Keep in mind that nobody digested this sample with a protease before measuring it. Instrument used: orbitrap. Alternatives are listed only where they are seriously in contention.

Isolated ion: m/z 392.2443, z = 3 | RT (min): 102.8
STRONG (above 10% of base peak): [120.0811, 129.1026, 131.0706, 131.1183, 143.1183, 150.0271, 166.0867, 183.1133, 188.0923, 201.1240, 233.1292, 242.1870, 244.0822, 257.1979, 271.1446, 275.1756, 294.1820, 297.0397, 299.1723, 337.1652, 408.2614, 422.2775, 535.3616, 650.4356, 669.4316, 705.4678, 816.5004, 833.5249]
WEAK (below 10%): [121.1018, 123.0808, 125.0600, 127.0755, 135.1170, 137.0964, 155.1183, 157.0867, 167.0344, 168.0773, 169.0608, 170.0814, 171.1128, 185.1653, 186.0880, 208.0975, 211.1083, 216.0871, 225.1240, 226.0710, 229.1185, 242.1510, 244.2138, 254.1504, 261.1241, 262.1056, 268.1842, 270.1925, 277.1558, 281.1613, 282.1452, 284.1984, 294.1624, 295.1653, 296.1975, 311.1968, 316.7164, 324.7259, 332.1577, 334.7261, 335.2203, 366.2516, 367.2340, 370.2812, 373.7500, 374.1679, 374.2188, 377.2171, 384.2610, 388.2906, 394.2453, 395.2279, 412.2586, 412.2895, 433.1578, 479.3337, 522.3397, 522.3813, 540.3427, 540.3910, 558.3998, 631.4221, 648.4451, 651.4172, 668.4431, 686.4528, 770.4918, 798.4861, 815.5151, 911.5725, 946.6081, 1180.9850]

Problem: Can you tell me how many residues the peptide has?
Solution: 10 residues long.

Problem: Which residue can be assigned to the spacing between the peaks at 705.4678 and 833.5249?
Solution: Between the peaks lies a gap of 128.0571, matching glutamine (Q), for which the residue mass is 128.0586.

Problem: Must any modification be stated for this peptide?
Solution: No modifications to list.

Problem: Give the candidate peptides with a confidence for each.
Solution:
1. EVIQGLLKKF - 99%

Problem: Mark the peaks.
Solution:
  120.0811 immonium F
  166.0867 y1
  201.1240 a2
  211.1083 b2-H2O
  229.1185 b2
  268.1842 y4 2+
  277.1558 y2-NH3
  284.1984 internal GLL
  294.1820 y2
  299.1723 internal IQG
  324.7259 y5 2+
  370.2812 internal LKK
  412.2586 internal IQGL
  412.2895 internal GLLK
  422.2775 y3
  535.3616 y4
  631.4221 y5-NH3
  648.4451 y5
  705.4678 y6
  816.5004 y7-NH3
  833.5249 y7
  946.6081 y8